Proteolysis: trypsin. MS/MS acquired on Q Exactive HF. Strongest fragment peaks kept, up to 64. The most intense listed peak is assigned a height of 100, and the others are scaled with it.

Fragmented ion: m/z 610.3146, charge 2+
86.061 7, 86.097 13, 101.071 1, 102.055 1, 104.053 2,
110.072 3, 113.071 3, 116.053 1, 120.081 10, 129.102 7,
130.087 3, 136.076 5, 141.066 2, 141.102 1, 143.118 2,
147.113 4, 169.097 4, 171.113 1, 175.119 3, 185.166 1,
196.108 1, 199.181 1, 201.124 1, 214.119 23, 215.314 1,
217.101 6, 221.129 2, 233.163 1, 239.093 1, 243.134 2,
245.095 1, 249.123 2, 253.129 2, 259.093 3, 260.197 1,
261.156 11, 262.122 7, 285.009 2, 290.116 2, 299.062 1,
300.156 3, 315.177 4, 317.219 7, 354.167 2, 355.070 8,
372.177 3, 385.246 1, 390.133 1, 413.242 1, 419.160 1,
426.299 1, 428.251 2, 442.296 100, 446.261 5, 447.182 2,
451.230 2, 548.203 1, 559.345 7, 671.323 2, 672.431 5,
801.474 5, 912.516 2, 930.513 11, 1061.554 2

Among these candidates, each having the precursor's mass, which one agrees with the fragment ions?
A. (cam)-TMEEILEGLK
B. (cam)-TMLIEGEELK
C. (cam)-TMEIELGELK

Best fit: A

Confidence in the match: 85%
Peaks accounted for: 86.097 = immonium L/I, 102.055 = immonium E, 104.053 = immonium M, 129.102 = y1-18, 130.087 = y1-17, 147.113 = y1, 260.197 = y2, 262.122 = a2, 290.116 = b2, 300.156 = internal LEG, 317.219 = y3, 354.167 = internal EEI-18, 372.177 = internal EEI, 390.133 = internal MEE, 413.242 = internal ILEG, 419.160 = b3, 428.251 = y4-18, 446.261 = y4, 548.203 = b4, 559.345 = y5, 672.431 = y6, 801.474 = y7, 930.513 = y8, 1061.554 = y9